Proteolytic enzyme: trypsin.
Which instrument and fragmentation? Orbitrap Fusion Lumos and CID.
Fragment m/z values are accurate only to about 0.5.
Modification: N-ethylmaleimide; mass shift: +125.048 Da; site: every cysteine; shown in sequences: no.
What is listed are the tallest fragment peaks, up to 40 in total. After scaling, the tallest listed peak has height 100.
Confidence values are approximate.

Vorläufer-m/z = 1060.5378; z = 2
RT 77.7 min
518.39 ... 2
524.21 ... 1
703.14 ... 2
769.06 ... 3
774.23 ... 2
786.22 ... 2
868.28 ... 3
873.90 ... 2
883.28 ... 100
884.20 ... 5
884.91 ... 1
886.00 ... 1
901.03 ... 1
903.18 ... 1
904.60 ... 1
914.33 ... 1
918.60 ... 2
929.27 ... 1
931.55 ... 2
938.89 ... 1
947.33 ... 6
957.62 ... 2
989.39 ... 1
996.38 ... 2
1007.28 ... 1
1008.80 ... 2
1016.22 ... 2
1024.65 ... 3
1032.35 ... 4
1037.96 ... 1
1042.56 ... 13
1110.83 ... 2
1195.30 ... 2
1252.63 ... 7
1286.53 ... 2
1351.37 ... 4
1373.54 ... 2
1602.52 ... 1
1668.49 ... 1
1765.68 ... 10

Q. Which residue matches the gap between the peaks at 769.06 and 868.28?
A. Observed difference: 99.22. Matching residue: valine (V). Residue mass: 99.07.

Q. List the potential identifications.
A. LIGAPPGYVGYEEAGQLTER 99%

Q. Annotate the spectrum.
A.
y6: 703.14
b8: 769.06
y7: 774.23
y14++: 786.22
b9: 868.28
y16++: 883.28
y17++: 918.60
y18++: 947.33
y9: 1032.35
y11: 1252.63
y12: 1351.37
y16: 1765.68

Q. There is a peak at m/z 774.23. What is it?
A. m/z 774.23 is due to y7, that is, the last 7 residues (AGQLTER), charge 1+.

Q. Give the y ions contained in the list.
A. y6, y7, y9, y11, y12, y14, y16, y17 and y18.

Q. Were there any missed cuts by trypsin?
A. No, none.